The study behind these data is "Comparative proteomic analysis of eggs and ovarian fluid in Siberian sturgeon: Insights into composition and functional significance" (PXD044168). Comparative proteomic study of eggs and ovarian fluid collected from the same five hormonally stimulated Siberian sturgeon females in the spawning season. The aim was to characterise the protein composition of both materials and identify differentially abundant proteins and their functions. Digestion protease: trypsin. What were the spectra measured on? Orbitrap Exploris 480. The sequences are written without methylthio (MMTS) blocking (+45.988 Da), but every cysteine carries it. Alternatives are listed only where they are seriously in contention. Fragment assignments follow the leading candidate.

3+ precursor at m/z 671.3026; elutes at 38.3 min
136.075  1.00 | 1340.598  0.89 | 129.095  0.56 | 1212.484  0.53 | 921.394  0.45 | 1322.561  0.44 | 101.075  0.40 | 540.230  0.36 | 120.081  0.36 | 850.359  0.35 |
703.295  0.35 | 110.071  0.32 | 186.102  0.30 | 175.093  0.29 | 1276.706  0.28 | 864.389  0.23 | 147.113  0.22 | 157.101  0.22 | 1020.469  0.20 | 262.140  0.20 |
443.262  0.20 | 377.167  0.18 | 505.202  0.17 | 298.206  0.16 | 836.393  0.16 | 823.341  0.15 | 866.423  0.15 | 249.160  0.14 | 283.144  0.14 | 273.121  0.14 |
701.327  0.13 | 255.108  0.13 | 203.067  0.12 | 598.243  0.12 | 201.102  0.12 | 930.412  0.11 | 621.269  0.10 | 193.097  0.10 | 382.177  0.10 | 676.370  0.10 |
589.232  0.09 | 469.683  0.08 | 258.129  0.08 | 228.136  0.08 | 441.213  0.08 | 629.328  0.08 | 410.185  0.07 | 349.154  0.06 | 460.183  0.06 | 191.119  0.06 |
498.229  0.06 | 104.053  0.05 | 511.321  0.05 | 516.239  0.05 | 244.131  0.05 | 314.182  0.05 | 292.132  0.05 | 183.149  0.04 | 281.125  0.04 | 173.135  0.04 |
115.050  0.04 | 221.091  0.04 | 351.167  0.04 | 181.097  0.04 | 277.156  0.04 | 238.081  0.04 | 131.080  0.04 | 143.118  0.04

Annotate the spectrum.
  120.081 F immonium
  136.075 Y immonium
  147.113 y_1
  203.067 b_2
  244.131 y_2-H2O
  262.140 y_2
  314.182 internal GKQ
  349.154 internal QGY
  351.167 b_7++
  377.167 y_3
  382.177 internal AFY
  498.229 b_5-H2O
  516.239 b_5
  540.230 y_4
  589.232 internal FYYD
  701.327 b_7
  703.295 y_5
  836.393 a_8
  850.359 y_6
  864.389 b_8
  921.394 y_7
  1020.469 y_8

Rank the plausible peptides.
#1 SDGKQQGYQVAFYYDDK (prob. 99%)

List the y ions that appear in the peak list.
y1, y2, y3, y4, y5, y6, y7 and y8.

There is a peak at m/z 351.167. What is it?
You are looking at b_7++ at m/z 351.167, which corresponds to the first 7 residues (SDGKQQG), charge 2+.

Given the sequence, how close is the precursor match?
Calculated m/z 671.3059 implies an error of -4.9 ppm.